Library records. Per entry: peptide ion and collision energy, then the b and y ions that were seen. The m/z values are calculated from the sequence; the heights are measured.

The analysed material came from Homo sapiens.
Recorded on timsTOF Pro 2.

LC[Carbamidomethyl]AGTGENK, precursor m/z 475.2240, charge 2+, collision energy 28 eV
261.156/634 y2
274.122/526 b2
402.181/598 b4
605.289/696 y6
676.326/479 y7
836.357/1000 y8

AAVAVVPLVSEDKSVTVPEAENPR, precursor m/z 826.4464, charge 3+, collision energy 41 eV
313.187/409 b4
406.698/675 y7 2+
412.255/471 b5
456.233/1000 y8 2+
511.324/217 b6
586.294/217 y5
812.390/403 y7
820.529/356 b9
829.405/449 y15 2+
911.458/276 y8
984.008/461 y18 2+
1012.506/118 y9
1033.542/334 y19 2+
1118.595/390 y21 2+
1168.129/217 y22 2+

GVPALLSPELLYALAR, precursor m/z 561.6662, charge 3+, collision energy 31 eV
359.240/298 y3
430.277/383 y4
438.271/387 b5
523.306/477 y9 2+
593.341/1000 y5
706.425/125 y6
763.951/321 y14 2+
813.485/256 y15 2+
819.509/236 y7
864.483/339 b9
948.551/147 y8

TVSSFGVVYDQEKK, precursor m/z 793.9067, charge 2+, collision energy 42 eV
532.309/987 y4
678.346/344 b7
810.399/548 y6
909.468/650 y7
1008.536/478 y8
1065.557/1000 y9

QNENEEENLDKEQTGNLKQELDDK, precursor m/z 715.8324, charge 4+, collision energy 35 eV
262.140/945 y2
377.167/551 y3
490.251/525 y4
494.769/674 y8 2+
580.301/589 y10 2+
619.293/394 y5
630.825/818 y11 2+
694.854/1000 y12 2+
736.810/419 b12 2+
744.279/559 b6
747.352/271 y6
759.376/127 y13 2+
875.447/546 y7
880.937/606 y15 2+
937.479/521 y16 2+
987.365/818 b8
1215.476/407 b10

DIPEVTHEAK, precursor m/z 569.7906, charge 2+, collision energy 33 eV
326.171/515 b3
484.251/1000 y4
655.330/341 b6
813.410/907 y7
910.463/132 y8

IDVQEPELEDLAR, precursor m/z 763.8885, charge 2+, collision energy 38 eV
328.187/445 b3
359.240/456 y3
456.245/551 b4
474.267/464 y4
585.288/1000 b5
603.310/738 y5
716.394/772 y6
845.436/506 y7
942.489/707 y8
1053.510/281 b9
1071.532/396 y9
1199.590/281 y10
1298.659/297 y11

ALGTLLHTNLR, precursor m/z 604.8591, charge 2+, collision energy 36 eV
242.150/77 b3
288.203/64 y2
343.198/239 b4
402.246/114 y3
456.282/137 b5
503.294/519 y4
569.366/57 b6
640.353/1000 y5
706.425/65 b7
753.437/651 y6
807.472/60 b8
866.521/353 y7
921.515/36 b9
967.568/117 y8
1024.590/427 y9
1034.599/30 b10
1137.674/25 y10